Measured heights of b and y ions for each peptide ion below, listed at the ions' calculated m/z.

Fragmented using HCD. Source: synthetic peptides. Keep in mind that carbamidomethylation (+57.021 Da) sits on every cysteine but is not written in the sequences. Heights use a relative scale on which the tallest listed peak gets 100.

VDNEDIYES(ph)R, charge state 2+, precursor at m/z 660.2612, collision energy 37
175.119 45% [y_1]
215.103 100% [b_2]
329.146 36% [b_3]
458.188 13% [b_4]
573.215 12% [b_5]
634.223 32% [y_4]
862.334 20% [y_6]

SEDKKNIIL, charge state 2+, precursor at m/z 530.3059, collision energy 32
132.102 27% [y_1]
217.082 59% [b_2]
245.186 39% [y_2]
332.109 14% [b_3]
351.674 7% [b_6^2]
364.755 2% [y_6^2]
408.217 55% [b_7^2]
422.269 18% [y_7^2]
460.204 5% [b_4]
464.759 49% [b_8^2]
486.790 3% [y_8^2]
588.299 14% [b_5]
702.342 39% [b_6]
728.503 6% [y_6]
815.426 100% [b_7]
843.530 15% [y_7]
928.510 11% [b_8]

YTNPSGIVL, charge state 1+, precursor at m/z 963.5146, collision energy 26
379.161 10% [b_3]
563.246 9% [b_5]
585.361 96% [y_6]
620.267 19% [b_6]
699.404 17% [y_7]
733.352 100% [b_7]
832.420 63% [b_8]

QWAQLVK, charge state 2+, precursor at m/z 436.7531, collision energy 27
147.113 61% [y_1]
246.181 34% [y_2]
279.684 4% [y_5^2]
315.145 4% [b_2]
359.265 37% [y_3]
372.724 2% [y_6^2]
386.182 13% [b_3]
487.324 28% [y_4]
514.241 1% [b_4]
558.361 100% [y_5]
627.325 2% [b_5]
726.393 2% [b_6]
744.440 11% [y_6]

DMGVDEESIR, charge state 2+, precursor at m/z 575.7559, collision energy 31
175.119 8% [y_1]
247.075 28% [b_2]
288.203 3% [y_2]
304.096 45% [b_3]
375.235 9% [y_3]
403.165 3% [b_4]
504.278 12% [y_4]
633.320 22% [y_5]
748.347 96% [y_6]
847.416 16% [y_7]
904.437 100% [y_8]